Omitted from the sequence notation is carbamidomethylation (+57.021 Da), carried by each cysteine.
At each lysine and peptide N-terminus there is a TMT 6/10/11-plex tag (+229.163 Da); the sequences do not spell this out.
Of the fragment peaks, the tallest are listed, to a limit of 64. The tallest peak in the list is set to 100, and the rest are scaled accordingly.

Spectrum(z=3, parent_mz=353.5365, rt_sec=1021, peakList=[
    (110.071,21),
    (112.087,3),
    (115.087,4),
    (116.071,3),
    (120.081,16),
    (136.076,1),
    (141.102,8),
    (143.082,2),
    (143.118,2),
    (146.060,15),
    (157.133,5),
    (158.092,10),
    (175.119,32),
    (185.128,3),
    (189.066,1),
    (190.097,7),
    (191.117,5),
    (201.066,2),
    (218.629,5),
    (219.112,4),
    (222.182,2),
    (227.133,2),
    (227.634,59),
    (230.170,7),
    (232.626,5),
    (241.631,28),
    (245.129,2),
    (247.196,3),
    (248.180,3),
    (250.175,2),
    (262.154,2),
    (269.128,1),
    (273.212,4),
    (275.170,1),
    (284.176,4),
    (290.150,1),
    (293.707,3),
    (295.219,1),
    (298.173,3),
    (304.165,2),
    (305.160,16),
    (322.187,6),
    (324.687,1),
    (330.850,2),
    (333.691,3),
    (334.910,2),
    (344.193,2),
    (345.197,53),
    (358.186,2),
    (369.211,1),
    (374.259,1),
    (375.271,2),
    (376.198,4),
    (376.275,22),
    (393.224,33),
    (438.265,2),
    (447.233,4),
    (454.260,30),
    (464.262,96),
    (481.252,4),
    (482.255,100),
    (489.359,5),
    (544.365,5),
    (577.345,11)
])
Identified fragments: y1 = 175.119; y2 = 322.187; y3 = 393.224; y4 = 464.262; y5 = 577.345; b1 = 345.197; b2 = 482.255; b2²⁺ = 241.631; b3²⁺ = 298.173; b4²⁺ = 333.691; b5²⁺ = 369.211; y1-NH3 = 158.092; y2-NH3 = 305.160; y3-NH3 = 376.198; y4-NH3 = 447.233; b2-H2O²⁺ = 232.626; b4-H2O²⁺ = 324.687; a2 = 454.260; int AA-CO = 115.087; int AA = 143.082; int IA-CO = 157.133; int IA = 185.128; int AF-CO = 191.117; int AF = 219.112; int AAF = 290.150; immonium H = 110.071; immonium R-NH3 = 112.087; immonium F = 120.081; intact tag = 230.170
Interpretation: DHIAAFR, probability 0.99
Modifications: only the fixed ones
Monoisotopic mass: 1057.5872 Da
Bond coverage: 6 of 6
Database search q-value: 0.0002
Neutral mass: 1057.588 Da
Order not shown by the fragments: none

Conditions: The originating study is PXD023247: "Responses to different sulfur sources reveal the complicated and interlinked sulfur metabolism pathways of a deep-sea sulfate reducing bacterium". Sample species: Oceanidesulfovibrio marinus. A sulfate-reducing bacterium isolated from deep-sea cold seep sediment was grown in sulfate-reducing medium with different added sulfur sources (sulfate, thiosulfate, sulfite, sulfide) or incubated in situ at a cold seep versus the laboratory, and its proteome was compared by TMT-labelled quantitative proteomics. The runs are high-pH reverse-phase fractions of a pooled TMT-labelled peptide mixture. Experimental condition: run type: fraction series; strain: CS1; material: cells. The proteins underwent trypsin digestion. These are HCD spectra acquired on Q Exactive Plus.